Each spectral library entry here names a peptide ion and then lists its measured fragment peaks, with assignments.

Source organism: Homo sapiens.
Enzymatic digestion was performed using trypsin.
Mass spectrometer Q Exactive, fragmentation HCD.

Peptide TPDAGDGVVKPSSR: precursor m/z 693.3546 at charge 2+
110.071 | 11.2
120.081 | 10.9
129.102 | 37.0
130.086 | 16.6
132.081 | 14.3
136.075 | 9.9
141.102 | 11.5
147.112 | 24.0
159.091 | 100.0
169.097 | 18.6
171.113 | 16.1 a2
173.128 | 11.5
175.118 | 18.1 y1
185.092 | 18.3
187.144 | 36.0
199.107 | 10.8 b2
199.180 | 39.3
213.086 | 39.2
226.118 | 10.1
284.123 | 11.4 internal-PDA
296.125 | 9.3 b3-H2O
300.118 | 14.0
314.134 | 23.7 b3
319.160 | 9.2
377.204 | 10.6
415.246 | 9.6 y8^2+
446.234 | 78.9 y4
456.170 | 10.6 internal-PDAGD
456.221 | 10.7
536.788 | 12.7 y11^2+
574.330 | 35.0 y5
579.807 | 16.5
642.829 | 11.0 y13^2+
673.397 | 36.7 y6
746.397 | 20.7
829.487 | 40.0 y8
944.510 | 8.7 y9
946.525 | 15.1
1001.530 | 18.6 y10
1072.570 | 11.9 y11
Confidence in the match: 99%

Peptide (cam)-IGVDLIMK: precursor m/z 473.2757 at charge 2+
110.072 | 4.6
120.081 | 8.6
129.102 | 25.2 y1-H2O
130.086 | 9.3 y1-NH3
143.118 | 100.0 a1
147.113 | 12.4 y1
157.097 | 4.1 internal-GV
157.134 | 5.6
159.092 | 10.6
169.097 | 5.7
170.060 | 7.6
175.119 | 9.4
183.113 | 9.6
183.149 | 4.4
186.124 | 4.8
187.107 | 4.0
200.141 | 10.5 a2
201.124 | 5.4 internal-DL-CO
204.135 | 5.2
228.134 | 16.6 b2
229.118 | 4.6 internal-DL
255.149 | 15.8
272.124 | 14.0 internal-GVD
272.175 | 10.9
278.153 | 15.9 y2
292.202 | 4.1
318.177 | 7.4
328.193 | 19.2
342.202 | 5.3 internal-DLI
357.213 | 7.1
385.208 | 13.0 internal-GVDL
391.238 | 4.9 y3
397.207 | 5.9
442.226 | 6.4 b4
484.264 | 4.2
504.322 | 4.7 y4
532.309 | 4.5
619.348 | 7.5 y5
775.437 | 11.3 y7
787.440 | 6.5
Confidence in the match: 85%

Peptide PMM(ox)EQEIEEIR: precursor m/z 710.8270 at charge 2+
110.072 | 22.7
120.081 | 47.5
129.102 | 40.3
136.075 | 31.9
147.113 | 8.3
153.102 | 100.0
155.081 | 9.7
157.097 | 10.6
158.092 | 12.5 y1-NH3
175.119 | 93.9 y1
181.097 | 8.1
198.058 | 26.5
201.106 | 69.0 a2
224.103 | 9.0
226.119 | 8.2
229.100 | 46.5 b2
243.133 | 9.9 internal-EI
250.118 | 12.2
268.129 | 13.6
288.203 | 96.9 y2
312.136 | 9.6 b3-CH4SO
339.167 | 9.3
376.135 | 28.5 b3
417.245 | 21.0 y3
546.289 | 31.6 y4
659.372 | 46.1 y5
679.330 | 10.6
778.386 | 8.1
788.412 | 41.4 y6
794.486 | 22.0
898.461 | 12.4 y7-H2O
899.454 | 13.4 y7-NH3
916.479 | 32.2 y7
1027.505 | 10.2 y8-H2O
1045.518 | 48.8 y8
1061.549 | 20.3
1062.539 | 22.2
1128.553 | 60.4 y9-CH4SO
1192.564 | 9.3 y9
1260.610 | 8.1
Confidence in the match: 99%